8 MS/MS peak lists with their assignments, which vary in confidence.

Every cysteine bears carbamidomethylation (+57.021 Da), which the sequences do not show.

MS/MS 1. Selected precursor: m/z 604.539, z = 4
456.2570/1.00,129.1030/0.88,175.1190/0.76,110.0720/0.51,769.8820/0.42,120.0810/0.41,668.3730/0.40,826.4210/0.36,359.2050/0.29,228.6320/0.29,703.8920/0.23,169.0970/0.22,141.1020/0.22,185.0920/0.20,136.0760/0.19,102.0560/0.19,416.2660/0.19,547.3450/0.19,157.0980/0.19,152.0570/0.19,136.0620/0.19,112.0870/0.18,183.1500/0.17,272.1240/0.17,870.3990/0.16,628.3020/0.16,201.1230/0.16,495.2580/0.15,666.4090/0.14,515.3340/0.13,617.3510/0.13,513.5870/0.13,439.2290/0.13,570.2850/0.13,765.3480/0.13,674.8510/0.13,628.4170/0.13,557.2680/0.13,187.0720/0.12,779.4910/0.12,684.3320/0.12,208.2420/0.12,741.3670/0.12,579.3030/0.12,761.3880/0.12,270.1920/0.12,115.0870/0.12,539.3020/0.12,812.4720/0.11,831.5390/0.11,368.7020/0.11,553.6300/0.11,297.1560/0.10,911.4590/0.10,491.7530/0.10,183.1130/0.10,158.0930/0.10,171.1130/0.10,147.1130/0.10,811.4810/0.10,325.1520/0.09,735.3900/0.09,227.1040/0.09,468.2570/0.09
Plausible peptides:
#1 RIS[Phospho]ETDGEVDGVMDGVKPFKR (0.80)
#2 RISET[Phospho]DGEVDGVMDGVKPFKR (0.15)
The site of the modification is ambiguous.
Marked peaks for the first candidate: y1 (175.1190) | y4 (547.3450) | y4^3 (183.1130) | y7^2 (416.2660) | y9^2 (539.3020) | y11^2 (617.3510) | y12^2 (674.8510) | b2 (270.1920) | y1-NH3 (158.0930) | b4-H3PO4 (468.2570) | b6-H3PO4 (684.3320) | b7-H3PO4 (741.3670) | b8-H3PO4 (870.3990) | int(VDG) (272.1240) | immonium E (102.0560) | immonium R-NH3 (112.0870) | immonium F (120.0810)

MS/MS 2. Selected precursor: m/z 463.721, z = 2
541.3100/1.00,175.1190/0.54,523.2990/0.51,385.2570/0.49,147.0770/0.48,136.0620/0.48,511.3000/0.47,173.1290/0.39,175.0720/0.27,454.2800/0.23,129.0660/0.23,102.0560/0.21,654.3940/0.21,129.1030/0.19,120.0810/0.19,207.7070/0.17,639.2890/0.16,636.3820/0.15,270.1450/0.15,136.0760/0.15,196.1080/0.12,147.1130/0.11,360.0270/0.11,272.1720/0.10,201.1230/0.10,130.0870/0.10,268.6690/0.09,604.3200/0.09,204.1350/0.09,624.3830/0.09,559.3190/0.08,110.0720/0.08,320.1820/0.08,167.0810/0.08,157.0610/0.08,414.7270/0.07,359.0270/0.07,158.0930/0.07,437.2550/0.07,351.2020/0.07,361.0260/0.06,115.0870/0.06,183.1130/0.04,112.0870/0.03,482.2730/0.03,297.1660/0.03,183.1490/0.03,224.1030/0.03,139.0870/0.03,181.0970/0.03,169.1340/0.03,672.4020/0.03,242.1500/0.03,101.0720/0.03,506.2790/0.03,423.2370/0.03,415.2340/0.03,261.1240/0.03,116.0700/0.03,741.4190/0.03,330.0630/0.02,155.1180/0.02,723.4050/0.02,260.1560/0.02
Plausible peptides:
#1 SSISS[Phospho]PIR (0.90)
#2 SSIS[Phospho]SPIR (0.05)
The site of the modification is ambiguous.
Marked peaks for the first candidate: y1 (175.1190) | y3 (385.2570) | y5 (639.2890) | b2 (175.0720) | y1-NH3 (158.0930) | y4-H3PO4 (454.2800) | y5-H3PO4 (541.3100) | y6-H3PO4 (654.3940) | y7-H3PO4 (741.4190) | b2-H2O (157.0610) | b3-H2O (270.1450) | a2 (147.0770) | a3 (260.1560) | precursor-H3PO4^2 (414.7270) | int(SI-CO) (173.1290) | int(SI-H2O) (183.1130) | int(SI) (201.1230) | immonium R-NH3 (112.0870)

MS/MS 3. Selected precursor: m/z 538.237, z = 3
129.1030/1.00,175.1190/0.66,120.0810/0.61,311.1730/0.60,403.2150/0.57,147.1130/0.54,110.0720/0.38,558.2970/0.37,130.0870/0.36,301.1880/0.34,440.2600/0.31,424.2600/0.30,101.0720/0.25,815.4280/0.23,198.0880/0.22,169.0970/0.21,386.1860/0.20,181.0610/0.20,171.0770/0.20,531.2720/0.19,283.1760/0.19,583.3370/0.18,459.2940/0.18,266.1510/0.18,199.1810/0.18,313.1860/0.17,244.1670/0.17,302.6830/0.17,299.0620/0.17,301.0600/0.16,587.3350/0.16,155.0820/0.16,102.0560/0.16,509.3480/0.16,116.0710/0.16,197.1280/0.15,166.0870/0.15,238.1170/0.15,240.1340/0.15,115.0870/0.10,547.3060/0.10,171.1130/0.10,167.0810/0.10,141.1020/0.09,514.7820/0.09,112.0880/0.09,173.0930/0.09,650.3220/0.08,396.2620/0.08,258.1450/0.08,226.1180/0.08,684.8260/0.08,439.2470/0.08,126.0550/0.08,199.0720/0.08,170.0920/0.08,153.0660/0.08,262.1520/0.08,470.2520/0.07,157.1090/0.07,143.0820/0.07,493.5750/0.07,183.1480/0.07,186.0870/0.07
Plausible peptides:
#1 QSS[Phospho]DSGRPMAIPMR (0.95)
#2 QS[Phospho]SDSGRPMAIPMR (0.05)
The site of the modification is ambiguous.
Marked peaks for the first candidate: y1 (175.1190) | y3 (403.2150) | y5 (587.3350) | y7 (815.4280) | y9^2 (514.7820) | y10^2 (558.2970) | y1-H2O (157.1090) | y3-NH3 (386.1860) | y12-H3PO4^2 (650.3220) | b2-H2O (198.0880) | b2-NH3 (199.0720) | a1 (101.0720) | immonium R-NH3 (112.0880)

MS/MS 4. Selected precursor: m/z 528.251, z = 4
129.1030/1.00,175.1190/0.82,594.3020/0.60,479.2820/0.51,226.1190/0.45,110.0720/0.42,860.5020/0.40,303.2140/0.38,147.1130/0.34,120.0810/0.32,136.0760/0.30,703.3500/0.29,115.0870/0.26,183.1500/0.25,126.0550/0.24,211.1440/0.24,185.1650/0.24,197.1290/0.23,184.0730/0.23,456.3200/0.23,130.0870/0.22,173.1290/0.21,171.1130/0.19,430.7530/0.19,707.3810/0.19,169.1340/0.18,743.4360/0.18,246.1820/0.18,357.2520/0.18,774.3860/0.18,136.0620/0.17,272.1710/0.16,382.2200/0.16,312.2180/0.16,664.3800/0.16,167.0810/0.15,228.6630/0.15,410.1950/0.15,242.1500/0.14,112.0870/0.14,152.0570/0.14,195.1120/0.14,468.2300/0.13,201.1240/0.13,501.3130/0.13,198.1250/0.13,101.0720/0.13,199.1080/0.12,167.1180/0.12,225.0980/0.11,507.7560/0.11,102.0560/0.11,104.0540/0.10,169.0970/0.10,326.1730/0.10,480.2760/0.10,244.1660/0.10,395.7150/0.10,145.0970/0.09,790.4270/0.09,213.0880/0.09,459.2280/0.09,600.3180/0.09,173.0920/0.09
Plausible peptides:
#1 TARSEAS[Phospho]AVAAALDLDPESR (0.25)
#2 TARS[Phospho]EASAVAAALDLDPESR (0.10)
#3 TARSEASAVAAALDLDPES[Phospho]R (0.05)
The site of the modification is ambiguous.
Marked peaks for the first candidate: y1 (175.1190) | b2 (173.0920) | a2 (145.0970) | immonium E (102.0560) | immonium R-NH3 (112.0870)

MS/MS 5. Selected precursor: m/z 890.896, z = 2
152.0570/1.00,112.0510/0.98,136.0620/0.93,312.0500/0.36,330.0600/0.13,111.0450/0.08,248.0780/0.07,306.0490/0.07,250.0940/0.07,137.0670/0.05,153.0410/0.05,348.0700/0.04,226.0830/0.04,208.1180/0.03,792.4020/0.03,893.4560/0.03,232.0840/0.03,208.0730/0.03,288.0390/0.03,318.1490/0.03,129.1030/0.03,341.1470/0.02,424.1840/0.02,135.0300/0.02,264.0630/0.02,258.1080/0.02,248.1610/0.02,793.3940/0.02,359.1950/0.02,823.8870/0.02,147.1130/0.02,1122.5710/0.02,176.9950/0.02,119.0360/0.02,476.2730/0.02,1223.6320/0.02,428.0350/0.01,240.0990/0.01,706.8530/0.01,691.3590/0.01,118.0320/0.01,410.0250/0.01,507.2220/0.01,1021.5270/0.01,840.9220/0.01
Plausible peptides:
#1 S[Phospho]STTTTTQTTSQVETK (0.35)
#2 SSTT[Phospho]TTTQTTSQVETK (0.15)
#3 SSTTT[Phospho]TTQTTSQVETK (0.15)
#4 SST[Phospho]TTTTQTTSQVETK (0.10)
The site of the modification is ambiguous.
Marked peaks for the first candidate: y1 (147.1130) | y2 (248.1610) | y4 (476.2730) | y6 (691.3590) | y7 (792.4020) | y8 (893.4560) | y9 (1021.5270) | y10 (1122.5710) | y11 (1223.6320) | y1-H2O (129.1030) | y3-H2O (359.1950) | b3-H3PO4 (258.1080)

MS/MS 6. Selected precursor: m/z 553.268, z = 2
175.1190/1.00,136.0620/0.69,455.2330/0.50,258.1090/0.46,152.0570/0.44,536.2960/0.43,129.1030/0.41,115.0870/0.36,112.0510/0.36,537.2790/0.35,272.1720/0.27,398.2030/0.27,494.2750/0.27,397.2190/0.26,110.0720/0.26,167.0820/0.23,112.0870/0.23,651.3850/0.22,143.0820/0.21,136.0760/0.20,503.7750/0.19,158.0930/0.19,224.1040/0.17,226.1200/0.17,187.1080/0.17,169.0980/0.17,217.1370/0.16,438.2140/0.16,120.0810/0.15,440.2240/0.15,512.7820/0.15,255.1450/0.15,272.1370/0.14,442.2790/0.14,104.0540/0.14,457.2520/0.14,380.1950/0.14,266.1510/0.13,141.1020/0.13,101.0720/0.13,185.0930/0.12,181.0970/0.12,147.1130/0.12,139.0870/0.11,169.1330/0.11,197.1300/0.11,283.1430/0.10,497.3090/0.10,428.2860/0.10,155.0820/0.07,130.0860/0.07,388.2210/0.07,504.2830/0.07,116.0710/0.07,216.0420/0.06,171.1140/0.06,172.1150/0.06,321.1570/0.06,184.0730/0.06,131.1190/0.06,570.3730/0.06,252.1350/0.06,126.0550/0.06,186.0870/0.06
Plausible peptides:
#1 AADVPGS[Phospho]PLAK (0.90)
Marked peaks: y1 (147.1130) | y4 (428.2860) | b2 (143.0820) | b3 (258.1090) | y1-H2O (129.1030) | y1-NH3 (130.0860) | y5-H3PO4 (497.3090) | y7-H3PO4 (651.3850) | a2 (115.0870) | precursor-H3PO4^2 (504.2830)

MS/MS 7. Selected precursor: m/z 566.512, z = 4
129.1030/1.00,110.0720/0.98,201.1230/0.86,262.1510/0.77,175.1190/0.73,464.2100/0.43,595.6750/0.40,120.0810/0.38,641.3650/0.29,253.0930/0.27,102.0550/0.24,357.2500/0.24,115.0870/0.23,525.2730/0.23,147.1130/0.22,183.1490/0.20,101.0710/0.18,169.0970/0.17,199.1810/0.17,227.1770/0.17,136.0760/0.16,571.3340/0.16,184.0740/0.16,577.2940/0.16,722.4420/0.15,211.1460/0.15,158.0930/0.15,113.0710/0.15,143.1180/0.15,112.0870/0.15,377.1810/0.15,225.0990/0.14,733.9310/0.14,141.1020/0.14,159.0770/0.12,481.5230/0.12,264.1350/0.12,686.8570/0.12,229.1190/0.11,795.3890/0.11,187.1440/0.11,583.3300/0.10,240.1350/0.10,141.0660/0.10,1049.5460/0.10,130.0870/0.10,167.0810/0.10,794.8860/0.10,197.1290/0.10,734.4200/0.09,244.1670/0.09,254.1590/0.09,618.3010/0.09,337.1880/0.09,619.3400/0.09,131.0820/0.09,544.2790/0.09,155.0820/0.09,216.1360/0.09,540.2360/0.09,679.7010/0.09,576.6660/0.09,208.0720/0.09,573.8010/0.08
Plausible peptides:
#1 KEKEDRPPS[Phospho]PPETDLSDSR (0.90)
Marked peaks: y1 (175.1190) | y2 (262.1510) | y3 (377.1810) | y4 (464.2100) | y5 (577.2940) | y1-NH3 (158.0930) | b2-H2O (240.1350) | b9-H3PO4 (1049.5460) | b9-H3PO4^2 (525.2730) | b10-H3PO4^2 (573.8010) | b14-H3PO4^2 (794.8860) | immonium E (102.0550) | immonium R-NH3 (112.0870) | b14-H3PO4^2 M+1 (795.3890)

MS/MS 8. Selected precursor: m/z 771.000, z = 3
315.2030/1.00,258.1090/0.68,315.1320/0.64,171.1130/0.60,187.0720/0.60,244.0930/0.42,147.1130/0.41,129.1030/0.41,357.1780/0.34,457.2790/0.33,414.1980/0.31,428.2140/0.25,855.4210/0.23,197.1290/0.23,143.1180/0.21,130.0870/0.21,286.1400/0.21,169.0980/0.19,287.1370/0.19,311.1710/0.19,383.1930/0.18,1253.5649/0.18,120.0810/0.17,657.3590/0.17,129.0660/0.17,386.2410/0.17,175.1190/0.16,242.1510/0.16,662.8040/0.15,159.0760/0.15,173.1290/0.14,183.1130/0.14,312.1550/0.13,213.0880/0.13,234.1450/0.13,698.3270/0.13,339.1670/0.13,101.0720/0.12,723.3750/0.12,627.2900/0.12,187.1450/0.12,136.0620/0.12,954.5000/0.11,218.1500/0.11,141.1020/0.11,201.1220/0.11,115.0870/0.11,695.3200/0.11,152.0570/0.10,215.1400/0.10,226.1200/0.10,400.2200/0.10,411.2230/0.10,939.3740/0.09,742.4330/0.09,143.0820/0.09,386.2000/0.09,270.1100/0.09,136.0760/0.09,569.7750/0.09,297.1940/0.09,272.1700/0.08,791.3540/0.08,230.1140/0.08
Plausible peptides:
#1 LTVT[Phospho]LDS[Phospho]PATSVGDVSTASDSK (0.45)
#2 LTVTLDS[Phospho]PATS[Phospho]VGDVSTASDSK (0.10)
#3 LT[Phospho]VTLDS[Phospho]PATSVGDVSTASDSK (0.10)
#4 LTVTLDS[Phospho]PAT[Phospho]SVGDVSTASDSK (0.05)
The site of the modification is ambiguous.
Marked peaks for the first candidate: y1 (147.1130) | y2 (234.1450) | y7 (695.3200) | y13 (1253.5649) | y13^2 (627.2900) | y14^2 (662.8040) | b2 (215.1400) | y1-H2O (129.1030) | y1-NH3 (130.0870) | b2-H2O (197.1290) | a2 (187.1450)

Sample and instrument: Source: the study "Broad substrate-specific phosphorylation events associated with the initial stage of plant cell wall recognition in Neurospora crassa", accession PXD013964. The sample comes from Neurospora crassa. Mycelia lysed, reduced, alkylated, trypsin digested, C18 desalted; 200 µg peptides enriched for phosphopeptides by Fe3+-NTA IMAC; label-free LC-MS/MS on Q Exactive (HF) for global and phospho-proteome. Protease used: trypsin.